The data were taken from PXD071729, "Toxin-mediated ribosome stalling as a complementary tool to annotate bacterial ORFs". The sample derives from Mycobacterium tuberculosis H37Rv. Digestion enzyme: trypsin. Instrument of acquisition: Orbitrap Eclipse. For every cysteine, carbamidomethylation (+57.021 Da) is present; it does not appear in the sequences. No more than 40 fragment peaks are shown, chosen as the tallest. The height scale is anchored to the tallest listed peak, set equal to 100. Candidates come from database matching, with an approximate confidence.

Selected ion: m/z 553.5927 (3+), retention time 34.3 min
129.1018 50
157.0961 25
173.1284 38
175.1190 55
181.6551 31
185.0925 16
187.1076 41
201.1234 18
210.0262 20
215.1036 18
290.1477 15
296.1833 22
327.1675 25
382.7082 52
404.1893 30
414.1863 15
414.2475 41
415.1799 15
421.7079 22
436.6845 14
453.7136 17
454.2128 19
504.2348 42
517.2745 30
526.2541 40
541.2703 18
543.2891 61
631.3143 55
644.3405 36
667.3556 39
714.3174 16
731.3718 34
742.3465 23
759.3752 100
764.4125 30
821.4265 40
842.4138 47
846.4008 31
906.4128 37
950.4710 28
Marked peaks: 187.11 y2; 414.25 y4; 543.29 y5; 644.34 y6; 731.37 y7; 846.40 y8; 215.10 b2; 541.27 b6; 714.32 y15-17^2+; 327.17 internal PSAA
Best match: VDPSAASGQDSTEARPA
Probability correct: 99%
Formula: C66H107N21O29 | Calculated mass: 1657.7544 Da | Bond coverage: 8 of 16 | From protein: Sec-independent protein translocase protein TatA (tatA, P9WGA1) | Position in protein: 67-83 | Organism: Mycobacterium tuberculosis | Measured neutral mass: 1657.756 Da